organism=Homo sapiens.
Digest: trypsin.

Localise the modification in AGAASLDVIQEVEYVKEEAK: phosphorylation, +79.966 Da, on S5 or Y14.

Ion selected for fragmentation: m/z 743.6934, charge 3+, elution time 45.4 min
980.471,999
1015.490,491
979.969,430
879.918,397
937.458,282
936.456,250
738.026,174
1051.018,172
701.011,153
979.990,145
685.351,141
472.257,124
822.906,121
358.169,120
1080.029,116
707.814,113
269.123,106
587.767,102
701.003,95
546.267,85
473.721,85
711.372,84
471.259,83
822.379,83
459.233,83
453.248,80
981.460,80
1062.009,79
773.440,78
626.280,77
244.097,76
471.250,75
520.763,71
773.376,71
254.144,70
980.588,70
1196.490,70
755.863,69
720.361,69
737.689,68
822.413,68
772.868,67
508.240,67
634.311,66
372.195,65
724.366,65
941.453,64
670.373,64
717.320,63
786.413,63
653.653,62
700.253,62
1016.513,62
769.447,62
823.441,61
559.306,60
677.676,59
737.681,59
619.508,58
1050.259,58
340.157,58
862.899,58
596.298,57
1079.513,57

Y14 is the modified position, so the peptide reads AGAASLDVIQEVEY(+79.97)VKEEAK. Looking at b8 at 685.351, y14++ at 879.918 and y15++ at 936.456, the match is with Y14, not with S5.

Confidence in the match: 0.99
Peaks accounted for:
b5-H2O 340.157
b5 358.169
b6-H2O 453.248
b6 471.259
y7++ 473.721
y9++ 587.767
b8 685.351
y18+++ 701.011
y11-NH3++ 707.814
p-H2O+++ 737.689
p-NH3+++ 738.026
y12++ 772.868
y12++ 13C 773.376
y13++ 822.413
y14++ 879.918
y15++ 936.456
y16++ 979.969
y16++ 13C 980.471
y17++ 1015.490
y18++ 1051.018
y19++ 1079.513